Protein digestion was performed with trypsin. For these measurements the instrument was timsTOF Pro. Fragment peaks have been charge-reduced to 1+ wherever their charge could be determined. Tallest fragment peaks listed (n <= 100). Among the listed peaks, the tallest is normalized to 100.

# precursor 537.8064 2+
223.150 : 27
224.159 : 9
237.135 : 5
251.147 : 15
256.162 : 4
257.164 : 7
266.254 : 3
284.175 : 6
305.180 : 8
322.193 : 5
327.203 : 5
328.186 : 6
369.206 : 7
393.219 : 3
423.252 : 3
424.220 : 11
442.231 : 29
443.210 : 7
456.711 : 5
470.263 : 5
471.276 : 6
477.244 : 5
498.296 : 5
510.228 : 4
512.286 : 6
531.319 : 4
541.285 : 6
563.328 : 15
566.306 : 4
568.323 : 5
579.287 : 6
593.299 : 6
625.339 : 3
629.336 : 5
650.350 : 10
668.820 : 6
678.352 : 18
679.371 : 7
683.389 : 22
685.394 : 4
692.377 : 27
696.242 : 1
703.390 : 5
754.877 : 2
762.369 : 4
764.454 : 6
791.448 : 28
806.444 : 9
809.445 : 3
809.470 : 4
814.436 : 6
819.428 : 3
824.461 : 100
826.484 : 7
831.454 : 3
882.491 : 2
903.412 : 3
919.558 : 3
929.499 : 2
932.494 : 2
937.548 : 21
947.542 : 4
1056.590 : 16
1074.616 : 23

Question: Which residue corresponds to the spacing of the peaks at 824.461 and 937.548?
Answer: The gap amounts to 113.087; the matching residue is leucine or isoleucine (L/I) at residue mass 113.084.

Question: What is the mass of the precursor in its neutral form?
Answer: It comes to 1073.598 Da, via (m/z − 1.00728) × 2.

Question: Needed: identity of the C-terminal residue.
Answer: K, that is, lysine.

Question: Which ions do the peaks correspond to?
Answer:
m/z 251.15: b2
m/z 284.18: y2
m/z 322.19: b3
m/z 327.20: IAAA internal
m/z 328.19: VEV internal
m/z 393.22: b4
m/z 512.29: y4
m/z 563.33: b6
m/z 692.38: b7
m/z 791.45: b8
m/z 806.44: y8-H2O
m/z 824.46: y8
m/z 937.55: y9
m/z 1074.62: precursor

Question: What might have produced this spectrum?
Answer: HIAAAVEVHK
Assignment confidence: 99%
Alternatives: nothing close

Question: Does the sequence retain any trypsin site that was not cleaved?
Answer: Missed sites: 0.

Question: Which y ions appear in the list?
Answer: y2, y4, y8 and y9.